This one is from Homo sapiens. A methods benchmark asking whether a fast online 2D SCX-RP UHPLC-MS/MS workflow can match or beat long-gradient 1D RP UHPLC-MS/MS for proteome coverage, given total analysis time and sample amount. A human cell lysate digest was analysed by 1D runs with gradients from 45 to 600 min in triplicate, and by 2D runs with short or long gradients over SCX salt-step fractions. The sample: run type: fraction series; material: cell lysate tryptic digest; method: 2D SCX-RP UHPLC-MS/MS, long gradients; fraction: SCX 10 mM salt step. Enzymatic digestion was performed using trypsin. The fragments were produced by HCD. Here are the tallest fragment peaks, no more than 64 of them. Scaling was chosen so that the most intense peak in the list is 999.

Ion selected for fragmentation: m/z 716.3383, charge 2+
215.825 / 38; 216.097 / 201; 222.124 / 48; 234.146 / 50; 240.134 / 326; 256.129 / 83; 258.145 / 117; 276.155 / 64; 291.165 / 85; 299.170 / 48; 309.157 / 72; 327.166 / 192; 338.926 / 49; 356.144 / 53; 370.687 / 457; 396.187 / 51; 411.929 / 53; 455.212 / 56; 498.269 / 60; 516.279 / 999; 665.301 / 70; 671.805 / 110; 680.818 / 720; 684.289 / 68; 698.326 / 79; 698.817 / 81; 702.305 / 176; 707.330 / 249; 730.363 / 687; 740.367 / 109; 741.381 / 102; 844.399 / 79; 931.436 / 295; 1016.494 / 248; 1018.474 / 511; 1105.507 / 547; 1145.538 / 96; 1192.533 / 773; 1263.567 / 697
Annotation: y2 +Q(+0.98)K at 276.155, y6 at 730.363, y7 +N at 844.399, y8 +S at 931.436, y9 +S at 1018.474, y10 +S at 1105.507, y11 +S at 1192.533, y12 +A at 1263.567, y13 2+ +P at 680.818, b3 +APA at 240.134, b4 +S at 327.166, b8 at 702.305, y2-H2O at 258.145, y13-H2O 2+ at 671.805, b3-H2O at 222.124, b4-H2O at 309.157, b5-H2O at 396.187, b8-H2O at 684.289, a4 at 299.170, precursor-H2O 2+ at 707.330, int(PAS) at 256.129, int(PEE) at 356.144, int(PEEV) at 455.212
Peptide: APASSSSNPEEVQ(+0.98)K
Est. probability: 0.99
Runners-up: none
Chemical formula: C58H94N16O26; Error: +6.7 ppm; Intensity explained: 68%; Cleavages seen: 9 of 13; Protein's organism: Homo sapiens; Neutral mass: 1430.662 Da